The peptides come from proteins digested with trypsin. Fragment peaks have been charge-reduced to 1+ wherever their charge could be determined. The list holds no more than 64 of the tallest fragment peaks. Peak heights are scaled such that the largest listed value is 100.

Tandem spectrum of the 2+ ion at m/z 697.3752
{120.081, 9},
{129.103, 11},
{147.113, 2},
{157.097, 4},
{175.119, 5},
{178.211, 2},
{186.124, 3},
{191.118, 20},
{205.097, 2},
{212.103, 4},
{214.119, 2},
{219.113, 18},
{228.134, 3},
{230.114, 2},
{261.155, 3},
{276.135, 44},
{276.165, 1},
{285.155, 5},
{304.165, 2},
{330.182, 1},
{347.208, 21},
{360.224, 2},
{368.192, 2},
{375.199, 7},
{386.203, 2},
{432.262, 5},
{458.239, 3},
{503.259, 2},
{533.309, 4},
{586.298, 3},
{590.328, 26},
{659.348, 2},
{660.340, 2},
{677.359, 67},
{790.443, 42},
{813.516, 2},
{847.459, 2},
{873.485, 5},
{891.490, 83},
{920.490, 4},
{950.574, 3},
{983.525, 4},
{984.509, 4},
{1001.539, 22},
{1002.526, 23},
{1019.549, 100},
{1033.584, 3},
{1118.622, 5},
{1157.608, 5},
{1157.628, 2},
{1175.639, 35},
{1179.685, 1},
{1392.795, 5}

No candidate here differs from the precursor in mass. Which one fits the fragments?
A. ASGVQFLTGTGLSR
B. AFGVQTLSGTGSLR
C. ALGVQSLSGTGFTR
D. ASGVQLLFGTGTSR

Final answer: B, AFGVQTLSGTGSLR. Count the b and y ions that match: 4 for A, 13 for B, 2 for C and 2 for D.

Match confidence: 99%
Peak labels: y10 (1019.549), y9 (891.490), y7 (677.359), b3 (276.135), y8 (790.443), y12 (1175.639), y6 (590.328), y10-NH3 (1002.526), y10-H2O (1001.539), a4 (347.208), a2 (191.118), b2 (219.113), internal-GV-CO (129.103), imm. F (120.081), b4 (375.199), y1 (175.119), internal-GVQ (285.155), y9-H2O (873.485), y11 (1118.622), y5 (533.309), internal-QT-H2O (212.103), internal-GV (157.097), internal-VQ (228.134), b6-H2O (586.298), b5 (503.259), internal-FGV (304.165), y7-H2O (659.348), internal-QT (230.114), internal-FG (205.097), y12-H2O (1157.628), internal-GVQT (386.203), y7-H2O^2 (330.182)